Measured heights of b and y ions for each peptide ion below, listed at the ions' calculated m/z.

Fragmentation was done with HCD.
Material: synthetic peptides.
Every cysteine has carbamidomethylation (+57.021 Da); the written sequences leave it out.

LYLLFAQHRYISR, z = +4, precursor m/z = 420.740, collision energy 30
175.119 / 95 y1
262.151 / 14 y2
277.155 / 146 b2
277.824 / 7 y6^3+
344.190 / 6 y8^3+
347.703 / 21 y5^2+
375.235 / 10 y3
390.239 / 25 b3
393.212 / 33 y9^3+
416.233 / 73 y6^2+
430.907 / 26 y10^3+
468.602 / 11 y11^3+
480.262 / 80 y7^2+
515.781 / 322 y8^2+
538.298 / 33 y4
589.315 / 1000 y9^2+
645.857 / 826 y10^2+
702.399 / 115 y11^2+
753.417 / 4 b12^2+

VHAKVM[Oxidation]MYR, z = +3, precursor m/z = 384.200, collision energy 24
175.119 / 95 y1
218.637 / 8 b4^2+
237.135 / 314 b2
308.172 / 23 b3
308.633 / 9 y4^2+
338.182 / 72 y2
358.167 / 30 y5^2+
422.214 / 132 y6^2+
436.267 / 14 b4
457.733 / 1000 y7^2+
469.223 / 137 y3
526.262 / 518 y8^2+
616.258 / 119 y4
715.327 / 250 y5
843.422 / 64 y6
914.459 / 24 y7

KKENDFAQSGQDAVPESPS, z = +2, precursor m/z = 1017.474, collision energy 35
106.050 / 12 y1
203.103 / 1000 y2
257.197 / 37 b2
290.135 / 873 y3
386.240 / 14 b3
419.177 / 23 y4
500.283 / 20 b4
516.230 / 863 y5
615.298 / 121 y6
615.310 / 121 b5
617.297 / 13 b11^2+
674.810 / 62 b12^2+
710.329 / 67 b13^2+
759.863 / 41 b14^2+
762.378 / 73 b6
833.415 / 99 b7
916.427 / 13 b17^2+
961.474 / 107 b8
1048.506 / 40 b9
1105.527 / 18 b10
1233.586 / 28 b11
1348.613 / 29 b12
1419.639 / 49 y14
1419.650 / 49 b13
1518.718 / 89 b14

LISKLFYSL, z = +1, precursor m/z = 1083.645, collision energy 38
219.134 / 125 y2
227.175 / 916 b2
314.207 / 256 b3
382.197 / 43 y3
442.302 / 401 b4
555.386 / 1000 b5
702.455 / 166 b6

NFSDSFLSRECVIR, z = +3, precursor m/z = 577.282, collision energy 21
175.119 / 3 y1
262.119 / 148 b2
349.151 / 13 b3
387.271 / 2 y3
416.727 / 9 y6^2+
460.243 / 44 y7^2+
464.178 / 3 b4
516.785 / 44 y8^2+
547.302 / 3 y4
590.319 / 50 y9^2+
633.835 / 75 y10^2+
676.345 / 4 y5
691.348 / 143 y11^2+
734.864 / 1000 y12^2+
808.398 / 50 y13^2+

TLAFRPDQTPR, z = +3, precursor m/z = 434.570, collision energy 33
175.119 / 37 y1
215.139 / 75 b2
272.172 / 28 y2
286.176 / 3 b3
357.182 / 18 y6^2+
373.219 / 12 y3
435.233 / 34 y7^2+
501.278 / 142 y4
508.767 / 138 y8^2+
544.286 / 1000 y9^2+
600.828 / 113 y10^2+
616.305 / 9 y5
713.358 / 155 y6
929.484 / 3 b8

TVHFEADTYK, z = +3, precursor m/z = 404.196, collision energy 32
147.113 / 764 y1
201.123 / 178 b2
310.176 / 808 y2
338.182 / 1000 b3
411.224 / 426 y3
485.251 / 150 b4
505.733 / 397 y8^2+
526.251 / 453 y4
555.267 / 258 y9^2+
597.288 / 407 y5
614.293 / 215 b5
726.330 / 203 y6
873.399 / 405 y7

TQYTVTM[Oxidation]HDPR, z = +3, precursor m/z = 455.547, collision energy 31
175.119 / 76 y1
230.114 / 166 b2
272.172 / 1000 y2
386.674 / 29 y6^2+
393.177 / 14 b3
436.208 / 15 y7^2+
524.258 / 33 y4
568.264 / 16 y9^2+
671.293 / 14 y5
772.341 / 53 y6
871.409 / 33 y7
972.457 / 12 y8

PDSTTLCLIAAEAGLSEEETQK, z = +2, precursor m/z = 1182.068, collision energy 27
147.113 / 100 y1
213.087 / 70 b2
300.119 / 114 b3
376.219 / 83 y3
401.167 / 79 b4
502.214 / 96 b5
505.262 / 101 y4
615.298 / 188 b6
775.329 / 146 b7
850.379 / 245 y7
888.413 / 302 b8
1001.497 / 391 b9
1020.484 / 378 y9
1072.534 / 296 b10
1091.521 / 432 y10
1143.571 / 156 b11
1220.564 / 346 y11
1272.614 / 146 b12
1291.601 / 564 y12
1362.638 / 1000 y13
1475.722 / 397 y14
1588.807 / 147 y15
1748.837 / 325 y16

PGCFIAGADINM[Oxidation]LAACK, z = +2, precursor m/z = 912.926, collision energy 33
147.113 / 77 y1
155.081 / 97 b2
307.143 / 301 y2
315.112 / 1000 b3
378.181 / 260 y3
449.218 / 299 y4
462.181 / 850 b4
562.302 / 148 y5
575.265 / 355 b5
646.302 / 186 b6
703.323 / 58 b7
709.337 / 72 y6
774.360 / 112 b8
823.380 / 122 y7
889.387 / 110 b9
936.464 / 107 y8
1002.471 / 52 b10
1051.491 / 112 y9
1122.528 / 68 y10
1179.550 / 363 y11
1250.587 / 469 y12
1263.550 / 13 b12
1363.671 / 101 y13
1510.739 / 19 y14